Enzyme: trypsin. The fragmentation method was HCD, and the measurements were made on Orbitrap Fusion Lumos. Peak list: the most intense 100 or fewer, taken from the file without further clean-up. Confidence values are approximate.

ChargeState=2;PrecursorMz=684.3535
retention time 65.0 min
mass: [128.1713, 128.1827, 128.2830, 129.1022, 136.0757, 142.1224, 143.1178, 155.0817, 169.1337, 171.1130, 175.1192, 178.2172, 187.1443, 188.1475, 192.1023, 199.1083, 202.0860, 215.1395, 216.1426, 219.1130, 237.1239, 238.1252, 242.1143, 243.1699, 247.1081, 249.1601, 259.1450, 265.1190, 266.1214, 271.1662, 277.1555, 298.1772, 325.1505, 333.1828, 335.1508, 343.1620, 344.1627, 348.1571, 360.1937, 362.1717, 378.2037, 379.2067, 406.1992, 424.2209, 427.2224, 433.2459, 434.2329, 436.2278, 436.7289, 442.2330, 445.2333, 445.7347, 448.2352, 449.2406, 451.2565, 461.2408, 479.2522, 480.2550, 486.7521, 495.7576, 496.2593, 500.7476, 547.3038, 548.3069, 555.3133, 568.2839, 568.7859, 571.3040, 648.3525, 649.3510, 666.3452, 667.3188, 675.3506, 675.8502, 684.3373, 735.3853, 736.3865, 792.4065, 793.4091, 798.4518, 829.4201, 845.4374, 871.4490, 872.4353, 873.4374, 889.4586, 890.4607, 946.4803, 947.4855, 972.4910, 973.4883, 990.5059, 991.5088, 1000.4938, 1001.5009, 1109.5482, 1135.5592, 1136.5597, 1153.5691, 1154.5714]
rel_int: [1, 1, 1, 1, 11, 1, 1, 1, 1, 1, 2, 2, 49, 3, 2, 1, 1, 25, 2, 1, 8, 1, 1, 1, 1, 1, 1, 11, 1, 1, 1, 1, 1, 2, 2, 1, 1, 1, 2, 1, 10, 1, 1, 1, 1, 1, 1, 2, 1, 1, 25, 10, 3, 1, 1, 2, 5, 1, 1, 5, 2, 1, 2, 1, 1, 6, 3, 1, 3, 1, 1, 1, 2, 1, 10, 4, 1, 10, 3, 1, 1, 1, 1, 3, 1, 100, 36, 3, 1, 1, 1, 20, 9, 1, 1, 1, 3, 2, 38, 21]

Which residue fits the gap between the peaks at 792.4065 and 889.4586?
A residue mass of 97.0528, that of proline (P), matches the observed gap of 97.0521.

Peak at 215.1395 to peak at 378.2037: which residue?
Peak-to-peak difference 163.0642; matches tyrosine (Y), residue mass 163.0633.

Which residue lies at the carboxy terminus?
R, arginine.

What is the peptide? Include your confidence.
TIYTPGSTVLC[Carbamidomethyl]R
Estimated confidence: 0.99
Other contenders: none

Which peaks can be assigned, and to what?
136.0757 = Imm-Y, 155.0817 = int(PG), 171.1130 = int(TP-CO), 175.1192 = y1, 187.1443 = a2, 188.1475 = a2 isotope, 199.1083 = int(TP), 215.1395 = b2, 216.1426 = b2 isotope, 237.1239 = int(YT-CO), 238.1252 = int(YT-CO) isotope, 242.1143 = int(PGS), 247.1081 = int(YT-H2O), 249.1601 = int(IY-CO), 265.1190 = int(YT), 266.1214 = int(YT) isotope, 277.1555 = int(IY), 335.1508 = y2, 343.1620 = int(TPGS), 344.1627 = int(YTP-H2O), 360.1937 = b3-H2O, 362.1717 = int(YTP), 378.2037 = b3, 379.2067 = b3 isotope, 436.2278 = y8-H2O 2+, 436.7289 = y8-H2O 2+ isotope, 442.2330 = int(PGSTV), 445.2333 = y8 2+, 445.7347 = y8 2+ isotope, 448.2352 = y3, 449.2406 = y3 isotope, 451.2565 = a4, 461.2408 = b4-H2O, 479.2522 = b4, 480.2550 = b4 isotope, 486.7521 = y9-H2O 2+, 495.7576 = y9 2+, 496.2593 = y9 2+ isotope, 547.3038 = y4, 548.3069 = y4 isotope, 555.3133 = int(PGSTVL), 568.2839 = y10-H2O 2+, 568.7859 = y10-H2O 2+ isotope, 648.3525 = y5, 649.3510 = y5 isotope, 675.3506 = precursor-H2O 2+, 675.8502 = precursor-H2O 2+ isotope, 735.3853 = y6, 736.3865 = y6 isotope, 792.4065 = y7, 793.4091 = y7 isotope, 871.4490 = y8-H2O, 872.4353 = y8-NH3, 873.4374 = y8-NH3 isotope, 889.4586 = y8, 890.4607 = y8 isotope, 972.4910 = y9-H2O, 973.4883 = y9-NH3, 990.5059 = y9, 991.5088 = y9 isotope, 1135.5592 = y10-H2O, 1136.5597 = y10-H2O isotope, 1153.5691 = y10, 1154.5714 = y10 isotope

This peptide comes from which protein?
Complement C3 (C3, H9EXI6), residues 137 to 148; number of other genes with the same peptide: 1.

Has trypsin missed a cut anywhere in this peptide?
Count: 0.

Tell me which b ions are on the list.
b2, b3 and b4.